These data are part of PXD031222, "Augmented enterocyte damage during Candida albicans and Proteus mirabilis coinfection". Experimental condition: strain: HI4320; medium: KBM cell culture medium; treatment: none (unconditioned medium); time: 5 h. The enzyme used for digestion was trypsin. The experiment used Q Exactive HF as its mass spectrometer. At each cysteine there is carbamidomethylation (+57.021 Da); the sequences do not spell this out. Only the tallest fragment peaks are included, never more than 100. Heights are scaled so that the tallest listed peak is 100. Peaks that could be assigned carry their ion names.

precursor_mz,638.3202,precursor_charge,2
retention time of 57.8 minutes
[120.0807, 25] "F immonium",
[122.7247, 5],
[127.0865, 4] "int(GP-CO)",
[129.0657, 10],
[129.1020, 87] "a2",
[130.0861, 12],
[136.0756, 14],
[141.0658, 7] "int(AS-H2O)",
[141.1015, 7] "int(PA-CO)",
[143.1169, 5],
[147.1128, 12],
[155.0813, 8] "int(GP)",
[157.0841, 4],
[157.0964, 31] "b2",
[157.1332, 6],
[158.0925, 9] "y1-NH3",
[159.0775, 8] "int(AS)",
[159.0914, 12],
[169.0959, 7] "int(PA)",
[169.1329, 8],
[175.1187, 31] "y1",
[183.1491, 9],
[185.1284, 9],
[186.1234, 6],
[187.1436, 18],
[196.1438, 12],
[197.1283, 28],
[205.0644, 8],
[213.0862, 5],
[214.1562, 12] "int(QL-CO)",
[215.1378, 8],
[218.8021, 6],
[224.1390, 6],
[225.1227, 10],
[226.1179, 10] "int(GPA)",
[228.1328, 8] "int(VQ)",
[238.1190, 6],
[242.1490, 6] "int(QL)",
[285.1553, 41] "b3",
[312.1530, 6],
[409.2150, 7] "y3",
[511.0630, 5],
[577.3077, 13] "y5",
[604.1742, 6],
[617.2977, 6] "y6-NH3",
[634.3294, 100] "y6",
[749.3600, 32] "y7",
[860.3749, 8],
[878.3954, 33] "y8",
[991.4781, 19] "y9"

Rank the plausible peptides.
1. GVQLEDGPASFR [high]